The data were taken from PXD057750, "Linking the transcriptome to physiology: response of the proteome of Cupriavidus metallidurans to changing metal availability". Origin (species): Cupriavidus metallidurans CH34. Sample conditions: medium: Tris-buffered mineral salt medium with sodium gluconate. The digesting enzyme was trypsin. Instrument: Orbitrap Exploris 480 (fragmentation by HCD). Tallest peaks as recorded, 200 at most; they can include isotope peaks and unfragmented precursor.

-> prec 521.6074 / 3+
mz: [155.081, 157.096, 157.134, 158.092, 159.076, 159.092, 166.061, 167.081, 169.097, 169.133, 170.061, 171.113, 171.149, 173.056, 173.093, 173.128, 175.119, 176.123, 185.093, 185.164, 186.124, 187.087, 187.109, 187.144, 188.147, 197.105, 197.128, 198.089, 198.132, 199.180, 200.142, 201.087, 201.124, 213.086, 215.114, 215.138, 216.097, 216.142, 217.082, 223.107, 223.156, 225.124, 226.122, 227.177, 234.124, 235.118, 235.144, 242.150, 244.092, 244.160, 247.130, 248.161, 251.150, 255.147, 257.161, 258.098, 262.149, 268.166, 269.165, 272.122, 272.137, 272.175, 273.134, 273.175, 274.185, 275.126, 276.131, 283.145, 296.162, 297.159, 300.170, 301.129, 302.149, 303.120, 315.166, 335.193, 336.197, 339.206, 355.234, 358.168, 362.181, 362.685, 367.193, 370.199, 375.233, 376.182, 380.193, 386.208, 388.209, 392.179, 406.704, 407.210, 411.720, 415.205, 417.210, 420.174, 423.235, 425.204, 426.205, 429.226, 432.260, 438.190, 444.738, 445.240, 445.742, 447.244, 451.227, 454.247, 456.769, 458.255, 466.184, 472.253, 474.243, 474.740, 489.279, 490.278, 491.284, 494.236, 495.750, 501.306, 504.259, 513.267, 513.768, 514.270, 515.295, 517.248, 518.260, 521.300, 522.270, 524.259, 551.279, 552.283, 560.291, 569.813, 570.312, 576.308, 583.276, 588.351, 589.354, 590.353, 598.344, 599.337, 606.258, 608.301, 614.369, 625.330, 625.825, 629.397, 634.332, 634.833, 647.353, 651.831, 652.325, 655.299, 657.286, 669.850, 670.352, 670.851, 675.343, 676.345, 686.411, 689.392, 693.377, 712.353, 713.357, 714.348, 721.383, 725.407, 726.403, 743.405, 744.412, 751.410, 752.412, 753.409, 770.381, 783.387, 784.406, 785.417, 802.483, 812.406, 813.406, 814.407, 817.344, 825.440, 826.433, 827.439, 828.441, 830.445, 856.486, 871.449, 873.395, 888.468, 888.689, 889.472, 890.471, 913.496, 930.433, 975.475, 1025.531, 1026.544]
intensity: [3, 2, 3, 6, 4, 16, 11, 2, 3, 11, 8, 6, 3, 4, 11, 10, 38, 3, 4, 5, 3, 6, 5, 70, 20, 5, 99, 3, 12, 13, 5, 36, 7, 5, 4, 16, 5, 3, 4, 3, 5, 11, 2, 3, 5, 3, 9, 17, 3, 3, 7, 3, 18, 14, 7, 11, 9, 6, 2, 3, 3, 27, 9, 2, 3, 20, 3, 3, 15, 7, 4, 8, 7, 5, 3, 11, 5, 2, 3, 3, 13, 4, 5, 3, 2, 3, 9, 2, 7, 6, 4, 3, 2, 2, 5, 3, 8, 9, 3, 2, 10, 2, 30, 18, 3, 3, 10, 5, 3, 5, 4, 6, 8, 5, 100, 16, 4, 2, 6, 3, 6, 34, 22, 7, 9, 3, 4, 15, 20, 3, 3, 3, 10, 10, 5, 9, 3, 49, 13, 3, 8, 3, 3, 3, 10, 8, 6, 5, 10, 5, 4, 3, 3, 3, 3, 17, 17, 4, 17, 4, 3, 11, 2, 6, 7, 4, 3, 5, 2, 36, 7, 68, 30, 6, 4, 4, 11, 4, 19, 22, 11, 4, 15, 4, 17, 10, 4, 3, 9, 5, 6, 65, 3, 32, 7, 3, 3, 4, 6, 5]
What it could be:
1) (pyro)-QIAEIHHYVGGTVR (firm)
Calculated monoisotopic mass: 1561.8001 Da
Error: +0.2 ppm
Intensity explained: 58%
Bonds covered: 12 of 13
Protein match: methylmalonate-semialdehyde dehydrogenase (CoA acylating) (mmsA, Q1LRY4)
Residues: 8-21
Organism: Cupriavidus metallidurans
Stretches of unproven order: Q1-I2
Identified fragments: 489.279 y5+ | 197.128 a2+ | 751.410 y7+ | 888.468 y8+ | 588.351 y6+ | 175.119 y1+ | 201.087 int. AE | 513.267 y9++ | 889.472 y8+ M+1 | 752.412 y7+ M+1 | 444.738 y8++ | 513.768 y9++ M+1 | 812.406 b7+ | 275.126 int. HH | 445.240 y8++ M+1 | 251.150 int. IH | 670.352 y12++ M+1 | 675.343 b6+ | 669.850 y12++ | 490.278 y5+ M+1 | 296.162 b3+ | 589.354 y6+ M+1 | 362.181 int. EIH-H2O | 198.132 a2+ M+1 | 813.406 b7+ M+1 | 784.406 a7+ | 225.124 b2+ | 173.093 int. AE-CO | 634.332 y11++ | 432.260 y4+ | 569.813 y10++ | 451.227 int. AEIH | 173.128 int. TV-CO | 273.134 int. HY-CO | 380.193 int. EIH | 425.204 b4+ | 625.330 y11-H2O++ | 301.129 int. HY | 890.471 y8+ M+2 | 247.130 int. HH-CO | 201.124 int. TV | 257.161 y2-NH3+ | 514.270 y9++ M+2 | 388.209 int. IHH | 472.253 y5-NH3+ | 753.409 y7+ M+2 | 504.259 y9-H2O++ | 1025.531 y9+ | 268.166 a3+ | 158.092 y1-NH3+ | 871.449 y8-NH3+ | 223.156 int. IH-CO | 216.097 int. GGT | 634.833 y11++ M+1 | 1026.544 y9+ M+1 | 570.312 y10++ M+1 | 975.475 b8+ | 814.407 b7+ M+2 | 670.851 y12++ M+2 | 406.704 b7++ | 785.417 a7+ M+1 | 647.353 a6+ | 676.345 b6+ M+1 | 159.076 int. GT | 491.284 y5+ M+2 | 198.089 int. GGT-H2O | 315.166 int. VGGT | 274.185 y2+ | 590.353 y6+ M+2 | 517.248 int. EIHH | 407.210 b7++ M+1 | 426.205 b4+ M+1 | 445.742 y8++ M+2 | 176.123 y1+ M+1 | 276.131 int. HH M+1 | 157.096 int. VG | 375.233 y3+ | 438.190 int. HHY